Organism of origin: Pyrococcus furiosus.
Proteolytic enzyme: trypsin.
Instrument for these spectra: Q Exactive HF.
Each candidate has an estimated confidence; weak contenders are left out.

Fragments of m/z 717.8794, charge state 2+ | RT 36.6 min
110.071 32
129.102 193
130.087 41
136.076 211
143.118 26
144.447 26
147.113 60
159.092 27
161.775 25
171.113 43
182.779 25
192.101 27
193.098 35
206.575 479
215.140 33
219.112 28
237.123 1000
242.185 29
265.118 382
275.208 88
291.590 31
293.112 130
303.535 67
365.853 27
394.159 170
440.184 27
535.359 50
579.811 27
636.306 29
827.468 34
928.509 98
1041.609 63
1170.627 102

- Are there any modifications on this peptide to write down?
  No reportable modification.

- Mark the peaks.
  147.11 y1, 275.21 y2, 535.36 y4, 827.47 y6, 928.51 y7, 1041.61 y8, 1170.63 y9, 265.12 b2, 394.16 b3, 129.10 y1-H2O, 130.09 y1-NH3, 636.31 b10-NH3²⁺, 237.12 a2, 215.14 int. LT, 242.19 int. LK, 293.11 int. YE, 440.18 int. YEF, 136.08 immonium Y

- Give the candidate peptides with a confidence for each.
  TYELTYEFLKK
Reliability: 0.99
Other contenders: none in contention

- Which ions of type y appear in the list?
  y1, y2, y4, y6, y7, y8 and y9.

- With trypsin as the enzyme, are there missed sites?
  The sequence shows 1: after K10.